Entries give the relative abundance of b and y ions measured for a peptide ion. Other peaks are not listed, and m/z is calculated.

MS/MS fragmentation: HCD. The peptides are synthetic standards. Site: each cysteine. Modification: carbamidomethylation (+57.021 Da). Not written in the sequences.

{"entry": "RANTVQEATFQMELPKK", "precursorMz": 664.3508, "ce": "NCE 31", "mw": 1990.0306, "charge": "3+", "data": [[147.113, 2512, "y1"], [271.656, 1874, "b5^2+"], [275.208, 1193, "y2"], [335.685, 1692, "b6^2+"], [342.188, 599, "b3"], [372.261, 9999, "y3"], [373.217, 267, "y6^2+"], [400.206, 3662, "b7^2+"], [435.725, 1185, "b8^2+"], [437.247, 344, "y7^2+"], [443.236, 4978, "b4"], [485.345, 3059, "y4"], [486.249, 2135, "b9^2+"], [510.781, 967, "y8^2+"], [542.305, 9613, "b5"], [561.305, 754, "y9^2+"], [614.387, 2357, "y5"], [623.812, 553, "b11^2+"], [661.345, 248, "y11^2+"], [670.363, 6601, "b6"], [689.333, 527, "b12^2+"], [745.428, 5268, "y6"], [799.406, 6518, "b7"], [825.432, 343, "y14^2+"], [870.443, 3911, "b8"], [873.486, 4282, "y7"], [971.490, 3532, "b9"], [1020.555, 3435, "y8"], [1118.559, 1357, "b10"], [1121.602, 3066, "y9"], [1192.639, 1418, "y10"], [1246.617, 457, "b11"], [1321.682, 789, "y11"], [1449.741, 272, "y12"], [1506.701, 245, "b13"]]}

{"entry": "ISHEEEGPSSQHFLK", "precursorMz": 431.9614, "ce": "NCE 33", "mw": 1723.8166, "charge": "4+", "data": [[147.113, 8896, "y1"], [201.123, 1207, "b2"], [204.136, 524, "y3^2+"], [234.116, 263, "b4^2+"], [260.197, 4443, "y2"], [272.666, 1454, "y4^2+"], [298.637, 876, "b5^2+"], [315.171, 5327, "y8^3+"], [334.179, 754, "y9^3+"], [338.182, 2329, "b3"], [363.159, 1038, "b6^2+"], [380.211, 3122, "y6^2+"], [391.669, 609, "b7^2+"], [407.265, 4384, "y3"], [423.727, 5986, "y7^2+"], [440.193, 1014, "b12^3+"], [440.196, 1014, "b8^2+"], [467.225, 2317, "b4"], [472.253, 9999, "y8^2+"], [500.764, 5912, "y9^2+"], [508.907, 2888, "y13^3+"], [537.918, 8603, "y14^3+"], [544.324, 5751, "y4"], [565.285, 991, "y10^2+"], [596.267, 3471, "b5"], [629.807, 573, "y11^2+"], [672.383, 2004, "y5"], [694.328, 1622, "y12^2+"], [725.310, 907, "b6"], [733.321, 898, "b13^2+"], [759.415, 5458, "y6"], [782.332, 1700, "b7"], [846.447, 7953, "y7"], [943.500, 1438, "y8"], [1000.521, 756, "y9"]]}

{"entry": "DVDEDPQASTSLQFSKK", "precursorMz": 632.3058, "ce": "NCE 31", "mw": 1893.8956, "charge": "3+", "data": [[147.113, 1079, "y1"], [215.103, 2512, "b2"], [330.130, 671, "b3"], [362.240, 527, "y3"], [509.308, 751, "y4"], [612.833, 370, "y11^2+"], [637.367, 515, "y5"], [661.359, 9999, "y12^2+"], [718.873, 2191, "y13^2+"], [783.394, 1248, "y14^2+"], [837.483, 768, "y7"], [840.907, 5082, "y15^2+"], [938.531, 778, "y8"], [1025.563, 1843, "y9"], [1096.600, 1479, "y10"], [1224.658, 395, "y11"], [1321.711, 453, "y12"]]}

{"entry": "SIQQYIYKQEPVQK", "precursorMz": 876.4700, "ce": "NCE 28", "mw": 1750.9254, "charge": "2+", "data": [[147.113, 1406, "y1"], [201.123, 2135, "b2"], [275.171, 3313, "y2"], [329.182, 4025, "b3"], [374.240, 576, "y3"], [457.241, 3335, "b4"], [471.293, 9999, "y4"], [566.822, 135, "y9^2+"], [600.335, 1509, "y5"], [620.304, 4487, "b5"], [641.327, 385, "b10^2+"], [648.353, 918, "y10^2+"], [689.854, 525, "b11^2+"], [712.383, 2242, "y11^2+"], [728.394, 2578, "y6"], [733.388, 2108, "b6"], [739.388, 395, "b12^2+"], [776.412, 6967, "y12^2+"], [803.417, 449, "b13^2+"], [832.954, 633, "y13^2+"], [856.489, 3794, "y7"], [896.451, 958, "b7"], [1019.552, 7924, "y8"], [1024.546, 281, "b8"], [1132.636, 5522, "y9"], [1152.605, 1001, "b9"], [1281.647, 3913, "b10"], [1295.699, 4907, "y10"], [1378.700, 126, "b11"], [1423.758, 2066, "y11"], [1477.769, 1311, "b12"], [1551.817, 479, "y12"], [1605.827, 427, "b13"]]}

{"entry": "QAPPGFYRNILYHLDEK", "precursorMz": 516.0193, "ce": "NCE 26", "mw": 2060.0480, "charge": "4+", "data": [[147.113, 809, "y1"], [200.103, 928, "b2"], [276.155, 2871, "y2"], [321.166, 254, "y5^2+"], [391.182, 111, "y3"], [459.240, 96, "y7^2+"], [488.593, 323, "y11^3+"], [504.266, 801, "y4"], [537.616, 114, "y12^3+"], [556.623, 1060, "y13^3+"], [588.974, 6987, "y14^3+"], [621.325, 9999, "y15^3+"], [638.988, 269, "b16^3+"], [641.325, 560, "y5"], [645.004, 254, "y16^3+"], [732.386, 108, "y11^2+"], [805.920, 114, "y12^2+"], [834.431, 571, "y13^2+"], [882.957, 1235, "y14^2+"], [917.473, 150, "y7"]]}

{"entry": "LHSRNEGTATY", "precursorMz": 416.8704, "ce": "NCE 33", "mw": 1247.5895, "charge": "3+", "data": [[182.081, 9999, "y1"], [251.150, 4636, "b2"], [283.129, 944, "y2"], [304.667, 161, "b5^2+"], [338.182, 332, "b3"], [369.188, 766, "b6^2+"], [397.699, 2529, "b7^2+"], [448.223, 4345, "b8^2+"], [455.214, 210, "y4"], [483.741, 1535, "b9^2+"], [494.283, 255, "b4"], [534.265, 208, "b10^2+"], [608.326, 278, "b5"], [737.369, 619, "b6"], [794.390, 1518, "b7"], [895.438, 1860, "b8"], [966.475, 1662, "b9"]]}